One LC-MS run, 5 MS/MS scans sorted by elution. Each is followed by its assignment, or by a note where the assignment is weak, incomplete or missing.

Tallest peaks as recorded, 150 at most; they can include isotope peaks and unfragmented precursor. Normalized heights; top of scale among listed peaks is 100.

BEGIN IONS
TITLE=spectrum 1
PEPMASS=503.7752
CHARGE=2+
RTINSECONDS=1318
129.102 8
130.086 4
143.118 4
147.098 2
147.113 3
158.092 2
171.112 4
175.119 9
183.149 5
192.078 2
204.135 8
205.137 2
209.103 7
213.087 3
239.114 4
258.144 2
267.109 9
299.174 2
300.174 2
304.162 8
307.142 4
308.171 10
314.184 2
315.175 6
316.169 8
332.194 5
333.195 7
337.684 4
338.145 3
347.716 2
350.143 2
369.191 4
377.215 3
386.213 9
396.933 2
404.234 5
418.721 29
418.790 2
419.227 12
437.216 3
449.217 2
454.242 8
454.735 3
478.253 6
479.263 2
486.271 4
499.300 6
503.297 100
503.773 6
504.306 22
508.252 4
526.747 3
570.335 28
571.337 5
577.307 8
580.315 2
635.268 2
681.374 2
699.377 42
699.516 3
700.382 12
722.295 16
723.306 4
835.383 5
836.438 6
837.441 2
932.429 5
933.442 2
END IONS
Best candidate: VAHEALPNR, probability 0.99
Chemical formula: C43H71N15O13
Precursor mass error: +0.3 ppm
Backbone bonds with an ion: 7 of 8
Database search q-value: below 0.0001
Observed mass: 1005.536 Da
Order not fixed by the main ion series: P7-N8
Peak labels: 143.118 [a2] | 158.092 [y1-NH3] | 171.112 [b2] | 175.119 [y1] | 209.103 [internal AH] | 239.114 [internal HE-CO] | 267.109 [internal HE] | 308.171 [b3] | 338.145 [internal AHE] | 369.191 [y3-NH3] | 386.213 [y3] | 418.721 [y7²⁺] | 419.227 [y7²⁺ iso1] | 437.216 [b4] | 454.242 [y8²⁺] | 499.300 [y4] | 503.773 [precursor²⁺] | 508.252 [b5] | 570.335 [y5] | 571.337 [y5 iso1] | 681.374 [y6-H2O] | 699.377 [y6] | 700.382 [y6 iso1] | 836.438 [y7] | 837.441 [y7 iso1]

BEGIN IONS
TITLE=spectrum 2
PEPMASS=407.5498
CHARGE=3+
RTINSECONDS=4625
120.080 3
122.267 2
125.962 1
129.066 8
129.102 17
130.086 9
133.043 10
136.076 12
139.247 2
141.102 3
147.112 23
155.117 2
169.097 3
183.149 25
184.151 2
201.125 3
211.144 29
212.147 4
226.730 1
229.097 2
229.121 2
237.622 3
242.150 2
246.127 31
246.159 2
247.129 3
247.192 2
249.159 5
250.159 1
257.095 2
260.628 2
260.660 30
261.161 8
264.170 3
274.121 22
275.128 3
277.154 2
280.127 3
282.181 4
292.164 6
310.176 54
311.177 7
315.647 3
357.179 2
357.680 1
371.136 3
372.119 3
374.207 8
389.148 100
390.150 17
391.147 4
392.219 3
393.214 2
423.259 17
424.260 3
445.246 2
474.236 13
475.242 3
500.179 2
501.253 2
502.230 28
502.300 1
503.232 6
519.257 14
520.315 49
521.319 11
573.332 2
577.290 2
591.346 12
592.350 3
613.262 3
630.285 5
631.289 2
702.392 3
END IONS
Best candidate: C[Carbamidomethyl]LDLQAPLYK, probability 0.99
Chemical formula: C55H89N13O16S
Precursor mass error: +0.4 ppm
Backbone bonds with an ion: 8 of 9
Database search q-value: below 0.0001
Observed mass: 1219.628 Da
Order not fixed by the main ion series: C1-L2
Peak labels: 129.102 [y1-H2O] | 130.086 [y1-NH3] | 133.043 [a1] | 136.076 [Imm-Y] | 141.102 [internal AP-CO] | 147.112 [y1] | 169.097 [internal AP] | 183.149 [internal PL-CO] | 184.151 [internal PL-CO iso1] | 211.144 [internal PL] | 212.147 [internal PL iso1] | 242.150 [internal LQ] | 246.127 [a2] | 247.129 [a2 iso1] | 249.159 [internal LY-CO] | 260.660 [y4²⁺] | 261.161 [y4²⁺ iso1] | 274.121 [b2] | 275.128 [b2 iso1] | 277.154 [internal LY] | 282.181 [internal APL] | 292.164 [y2-H2O] | 310.176 [y2] | 311.177 [y2 iso1] | 357.179 [internal DLQ] | 371.136 [b3-H2O] | 374.207 [internal PLY] | 389.148 [b3] | 390.150 [b3 iso1] | 423.259 [y3] | 424.260 [y3 iso1] | 445.246 [internal APLY] | 474.236 [a4] | 475.242 [a4 iso1] | 502.230 [b4] | 502.300 [y4-H2O] | 503.232 [b4 iso1] | 520.315 [y4] | 521.319 [y4 iso1] | 591.346 [y5] | 592.350 [y5 iso1] | 613.262 [b5-NH3] | 630.285 [b5] | 631.289 [b5 iso1]

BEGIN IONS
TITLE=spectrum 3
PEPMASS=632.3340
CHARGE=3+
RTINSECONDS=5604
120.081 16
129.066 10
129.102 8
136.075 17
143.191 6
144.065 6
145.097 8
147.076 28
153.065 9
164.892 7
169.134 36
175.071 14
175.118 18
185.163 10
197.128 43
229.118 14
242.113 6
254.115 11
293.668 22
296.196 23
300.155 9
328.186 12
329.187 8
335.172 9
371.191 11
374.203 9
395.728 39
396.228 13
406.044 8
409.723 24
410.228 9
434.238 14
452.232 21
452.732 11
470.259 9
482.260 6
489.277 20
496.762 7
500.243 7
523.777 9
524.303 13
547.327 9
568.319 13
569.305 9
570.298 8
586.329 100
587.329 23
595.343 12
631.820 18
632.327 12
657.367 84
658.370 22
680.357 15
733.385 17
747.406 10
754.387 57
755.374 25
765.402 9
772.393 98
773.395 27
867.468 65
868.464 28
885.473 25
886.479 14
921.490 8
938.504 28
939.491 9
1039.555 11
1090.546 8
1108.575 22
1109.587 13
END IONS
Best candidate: none found
Observed mass: 1893.980 Da

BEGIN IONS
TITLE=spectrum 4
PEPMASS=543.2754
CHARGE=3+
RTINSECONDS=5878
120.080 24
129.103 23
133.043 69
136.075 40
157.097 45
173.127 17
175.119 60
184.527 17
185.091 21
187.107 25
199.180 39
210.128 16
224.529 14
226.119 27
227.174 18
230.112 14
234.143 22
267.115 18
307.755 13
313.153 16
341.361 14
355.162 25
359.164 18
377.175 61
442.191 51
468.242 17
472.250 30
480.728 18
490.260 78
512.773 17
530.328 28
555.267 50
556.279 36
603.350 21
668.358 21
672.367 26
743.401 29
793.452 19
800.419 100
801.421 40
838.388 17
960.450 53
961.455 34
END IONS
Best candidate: SPQELLC[Carbamidomethyl]GAS[Dehydrated]LISDR, probability 0.90
Chemical formula: C68H114N20O24S
Precursor mass error: +0.5 ppm
Backbone bonds with an ion: 12 of 14
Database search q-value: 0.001
Observed mass: 1626.804 Da
Order not fixed by the main ion series: S1-P2, S13-D14
Peak labels: 133.043 [Imm-C(cam)] | 157.097 [a2] | 175.119 [y1] | 185.091 [b2] | 199.180 [internal LL-CO] | 226.119 [internal PQ] | 227.174 [internal LL] | 313.153 [b3] | 355.162 [internal PQE] | 359.164 [y3-H2O] | 377.175 [y3] | 442.191 [b4] | 468.242 [internal PQEL] | 472.250 [y4-H2O] | 480.728 [y9²⁺] | 490.260 [y4] | 555.267 [b5] | 603.350 [y5] | 668.358 [b6] | 672.367 [y6] | 743.401 [y7] | 800.419 [y8] | 801.421 [y8 iso1] | 960.450 [y9] | 961.455 [y9 iso1]

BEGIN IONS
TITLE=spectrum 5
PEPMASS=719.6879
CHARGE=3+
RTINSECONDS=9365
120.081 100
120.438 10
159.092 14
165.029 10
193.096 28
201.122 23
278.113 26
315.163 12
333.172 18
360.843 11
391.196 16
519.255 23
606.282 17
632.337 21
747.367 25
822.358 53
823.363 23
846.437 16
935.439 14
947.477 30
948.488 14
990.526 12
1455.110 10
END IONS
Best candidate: [Carbamidomethyl]-YGINTTDIFQTVDLWEGK, probability 0.75
Observed mass: 2156.042 Da
Peak labels: 120.081 [Imm-F] | 159.092 [Imm-W] | 193.096 [a1] | 201.122 [internal TV] | 278.113 [b2] | 315.163 [y3-H2O] | 333.172 [y3] | 391.196 [b3] | 519.255 [y4] | 606.282 [b5] | 632.337 [y5] | 747.367 [y6] | 822.358 [b7] | 823.363 [b7 iso1] | 846.437 [y7] | 935.439 [b8] | 947.477 [y8] | 948.488 [y8 iso1]

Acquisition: The sample material stems from Homo sapiens. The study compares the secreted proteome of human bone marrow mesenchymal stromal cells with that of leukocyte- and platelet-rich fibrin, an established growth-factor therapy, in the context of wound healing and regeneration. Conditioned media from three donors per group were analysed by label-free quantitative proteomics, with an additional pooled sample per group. The digest was prepared with trypsin. Tandem mass spectra were obtained on LTQ Orbitrap Elite by means of HCD fragmentation.